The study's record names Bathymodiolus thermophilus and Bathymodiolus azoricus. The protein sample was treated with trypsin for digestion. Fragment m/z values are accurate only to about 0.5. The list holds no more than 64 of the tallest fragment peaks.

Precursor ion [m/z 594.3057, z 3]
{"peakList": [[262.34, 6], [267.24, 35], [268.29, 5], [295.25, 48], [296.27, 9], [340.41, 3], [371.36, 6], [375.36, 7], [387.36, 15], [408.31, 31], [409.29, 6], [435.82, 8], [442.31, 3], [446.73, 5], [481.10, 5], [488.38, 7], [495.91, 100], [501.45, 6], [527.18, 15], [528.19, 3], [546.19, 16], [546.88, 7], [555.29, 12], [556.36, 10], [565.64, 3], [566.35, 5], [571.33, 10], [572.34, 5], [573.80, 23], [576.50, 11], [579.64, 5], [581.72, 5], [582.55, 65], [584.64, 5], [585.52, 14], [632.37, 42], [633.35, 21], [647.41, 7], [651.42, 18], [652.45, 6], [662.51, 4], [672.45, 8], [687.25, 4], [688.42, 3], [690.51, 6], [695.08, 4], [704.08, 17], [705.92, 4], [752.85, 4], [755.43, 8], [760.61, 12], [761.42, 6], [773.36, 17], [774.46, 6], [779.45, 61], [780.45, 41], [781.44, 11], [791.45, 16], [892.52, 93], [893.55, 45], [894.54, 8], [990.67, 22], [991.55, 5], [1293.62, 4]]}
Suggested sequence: AGIESMTTPLEYLLDK [confident]
Chemical formula: C79H129N17O27S; Calculated mass: 1779.8965 Da; Precursor mass error: -0.7 ppm; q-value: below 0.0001; Precursor neutral mass: 1779.895 Da; Order not fixed by the main ion series: A1-E4, D15-K16
What each peak is:
- 295.25: b6++
- 371.36: b4
- 375.36: y3
- 387.36: b8-H2O++
- 435.82: b9-H2O++
- 488.38: y4
- 495.91: y8++
- 501.45: b10++
- 546.19: y9++
- 571.33: b6-H2O
- 572.34: b6-H2O M+1
- 647.41: b12++
- 651.42: y5
- 652.45: y5 M+1
- 662.51: y11++
- 695.08: b13-H2O++
- 704.08: b13++
- 705.92: y12++
- 760.61: b14++
- 773.36: b8-H2O
- 774.46: b8-H2O M+1
- 780.45: y6
- 781.44: y6 M+1
- 791.45: b8
- 893.55: y7
- 894.54: y7 M+1
- 990.67: y8
- 991.55: y8 M+1
- 1293.62: b12